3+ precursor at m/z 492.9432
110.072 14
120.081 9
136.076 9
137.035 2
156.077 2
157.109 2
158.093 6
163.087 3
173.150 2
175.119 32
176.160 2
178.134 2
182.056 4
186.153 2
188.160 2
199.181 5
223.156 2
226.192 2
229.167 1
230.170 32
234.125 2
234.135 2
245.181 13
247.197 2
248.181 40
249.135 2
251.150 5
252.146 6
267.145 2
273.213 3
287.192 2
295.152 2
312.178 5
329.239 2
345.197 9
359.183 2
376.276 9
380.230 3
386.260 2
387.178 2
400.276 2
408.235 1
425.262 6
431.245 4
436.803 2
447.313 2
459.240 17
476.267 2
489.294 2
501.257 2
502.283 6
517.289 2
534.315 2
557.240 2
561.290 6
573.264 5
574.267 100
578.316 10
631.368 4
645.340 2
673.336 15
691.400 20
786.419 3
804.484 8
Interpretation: [TMT6plex]-DNDVILH[Oxidation]LHR (0.90)
Mods: a TMT 6/10/11-plex tag on the N-terminus and oxidation on H7
Theoretical neutral mass: 1475.8048 Da
Mass error: +2.0 ppm
Explained intensity: 66%
Bond coverage: 9 of 9
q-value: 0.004
Organism: Emiliania huxleyi
Fragment ions: 110.072 imm(H), 157.109 y1-H2O, 158.093 y1-NH3, 175.119 y1, 223.156 int LH-CO, 230.170 whole tag, 251.150 int LH, 267.145 int LH[Oxidation], 295.152 y2-NH3, 312.178 y2, 345.197 b1, 380.230 int ILH[Oxidation], 408.235 y3-NH3, 425.262 y3, 431.245 a2, 459.240 b2, 517.289 int LH[Oxidation]LH, 557.240 b3-NH3, 561.290 y4-NH3, 574.267 b3, 578.316 y4, 645.340 a4, 673.336 b4, 691.400 y5, 786.419 b5, 804.484 y6

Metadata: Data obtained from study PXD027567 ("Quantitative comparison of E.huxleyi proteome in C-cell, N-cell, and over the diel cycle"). The sample was sourced from Emiliania huxleyi. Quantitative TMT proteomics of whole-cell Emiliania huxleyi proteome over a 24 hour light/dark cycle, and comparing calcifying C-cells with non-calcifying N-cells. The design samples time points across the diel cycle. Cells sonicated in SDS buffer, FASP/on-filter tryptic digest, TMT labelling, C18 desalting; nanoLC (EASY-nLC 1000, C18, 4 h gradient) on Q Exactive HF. Protease for the digest: trypsin. How were the spectra acquired? On Q Exactive HF, using HCD.